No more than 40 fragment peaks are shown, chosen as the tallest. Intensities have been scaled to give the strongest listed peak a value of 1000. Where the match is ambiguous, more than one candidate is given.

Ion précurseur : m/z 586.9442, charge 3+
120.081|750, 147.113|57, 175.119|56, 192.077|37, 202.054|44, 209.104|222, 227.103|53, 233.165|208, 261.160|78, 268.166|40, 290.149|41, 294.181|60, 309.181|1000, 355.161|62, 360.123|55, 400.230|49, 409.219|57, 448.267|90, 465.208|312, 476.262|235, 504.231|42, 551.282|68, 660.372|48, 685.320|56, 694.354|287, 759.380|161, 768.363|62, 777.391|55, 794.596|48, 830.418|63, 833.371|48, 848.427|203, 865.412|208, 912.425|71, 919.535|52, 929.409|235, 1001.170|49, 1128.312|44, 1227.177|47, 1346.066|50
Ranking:
* AHPGLPEGAPM(ox)DEFFK, probability 90%
Error: +1.4 ppm
Matched intensity: 51%
Bonds covered: 7 of 15
Protein's organism: Candidatus Thiodictyon
Observed mass: 1757.811 Da
Stretches of unproven order: A1-H2, P3-L5, P6-G8, P10-M11, D12-F14
Identified fragments: 120.081 [Imm-F]; 147.113 [y1]; 209.104 [b2]; 268.166 [internal PGL]; 294.181 [y2]; 355.161 [internal PEGA]; 360.123 [internal PM(ox)D]; 448.267 [a5]; 465.208 [y7++]; 476.262 [b5]; 551.282 [internal PGLPEG]; 685.320 [y5]; 759.380 [b8]; 768.363 [y6-CH4SO]; 830.418 [b9]; 865.412 [y7-CH4SO]; 929.409 [y7]

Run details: Biological source: Candidatus Thiodictyon syntrophicum str. Cad16. Experimental condition: strain: Cad16T; genome: GCA_002813775.1; material: cells from in situ dialysis bag culture; medium: autotrophic Pfennig's medium II; setting: Lake Cadagno chemocline, in situ. The enzyme used for digestion was trypsin. Data were collected with HCD fragmentation on Q Exactive.